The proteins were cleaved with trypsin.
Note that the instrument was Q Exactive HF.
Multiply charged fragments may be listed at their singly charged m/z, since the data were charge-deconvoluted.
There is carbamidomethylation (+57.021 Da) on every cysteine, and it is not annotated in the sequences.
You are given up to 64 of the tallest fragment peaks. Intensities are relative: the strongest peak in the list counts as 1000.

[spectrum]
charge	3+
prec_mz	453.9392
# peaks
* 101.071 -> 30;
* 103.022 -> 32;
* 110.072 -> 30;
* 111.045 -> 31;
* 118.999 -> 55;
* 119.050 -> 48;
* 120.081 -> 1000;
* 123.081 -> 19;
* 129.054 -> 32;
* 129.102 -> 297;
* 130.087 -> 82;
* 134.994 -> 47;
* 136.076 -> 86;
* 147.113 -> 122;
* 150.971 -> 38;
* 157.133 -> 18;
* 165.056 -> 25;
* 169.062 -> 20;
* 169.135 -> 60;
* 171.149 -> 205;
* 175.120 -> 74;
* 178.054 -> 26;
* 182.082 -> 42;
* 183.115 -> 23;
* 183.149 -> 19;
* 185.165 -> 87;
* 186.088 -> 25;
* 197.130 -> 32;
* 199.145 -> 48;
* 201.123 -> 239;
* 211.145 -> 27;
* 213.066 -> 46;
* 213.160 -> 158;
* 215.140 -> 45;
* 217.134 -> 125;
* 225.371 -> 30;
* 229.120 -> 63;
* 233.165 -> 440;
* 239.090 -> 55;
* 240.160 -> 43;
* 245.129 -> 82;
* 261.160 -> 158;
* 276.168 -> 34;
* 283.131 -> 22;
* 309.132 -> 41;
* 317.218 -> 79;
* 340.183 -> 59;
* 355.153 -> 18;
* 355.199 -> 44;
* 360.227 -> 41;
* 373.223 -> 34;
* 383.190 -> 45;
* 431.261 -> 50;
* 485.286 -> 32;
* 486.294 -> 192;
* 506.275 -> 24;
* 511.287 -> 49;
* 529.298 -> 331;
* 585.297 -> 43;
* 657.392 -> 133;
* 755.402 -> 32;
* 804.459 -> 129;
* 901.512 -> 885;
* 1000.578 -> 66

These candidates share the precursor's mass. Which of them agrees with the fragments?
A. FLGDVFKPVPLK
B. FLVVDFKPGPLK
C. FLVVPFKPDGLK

FLVVPFKPDGLK (C).

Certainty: confident, 99%
Peak annotations:
- 147.113: y1
- 317.218: y3
- 529.298: y5
- 657.392: y6
- 804.459: y7
- 901.512: y8
- 1000.578: y9
- 261.160: b2
- 360.227: b3
- 129.102: y1-H2O
- 130.087: y1-NH3
- 511.287: y5-H2O
- 233.165: a2
- 169.135: internal VP-CO
- 171.149: internal VV-CO
- 185.165: internal LV-CO
- 197.130: internal VP
- 199.145: internal VV
- 213.160: internal LV
- 217.134: internal PF-CO
- 245.129: internal PF
- 276.168: internal FK
- 373.223: internal PFK
- 383.190: internal PDGL
- 120.081: immonium F